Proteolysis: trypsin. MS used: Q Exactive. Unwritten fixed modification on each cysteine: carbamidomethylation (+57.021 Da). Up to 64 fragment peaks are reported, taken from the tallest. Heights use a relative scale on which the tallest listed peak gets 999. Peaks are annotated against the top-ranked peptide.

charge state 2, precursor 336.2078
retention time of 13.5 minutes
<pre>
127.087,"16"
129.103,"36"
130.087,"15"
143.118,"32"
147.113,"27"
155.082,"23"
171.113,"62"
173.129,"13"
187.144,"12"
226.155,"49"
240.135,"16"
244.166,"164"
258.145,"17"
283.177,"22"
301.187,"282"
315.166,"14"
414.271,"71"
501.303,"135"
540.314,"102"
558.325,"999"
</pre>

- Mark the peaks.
    127.09 internal-GP-CO
  129.10 y_1-H2O
  130.09 y_1-NH3
  143.12 a_2
  147.11 y_1
  155.08 internal-GP
  171.11 b_2
  226.16 y_2-H2O
  240.14 b_3-H2O
  244.17 y_2
  258.15 b_3
  283.18 y_3-H2O
  301.19 y_3
  315.17 internal-GSIG
  414.27 y_4
  501.30 y_5
  540.31 y_6-H2O
  558.33 y_6

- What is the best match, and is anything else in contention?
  {"IGSIGPK": "very high"}

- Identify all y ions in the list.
  y1, y2, y3, y4, y5 and y6.

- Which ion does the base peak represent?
  The peak at m/z 558.325 is the ion y_6, which here means the last 6 residues (GSIGPK), charge 1+.

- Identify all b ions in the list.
  b2 and b3.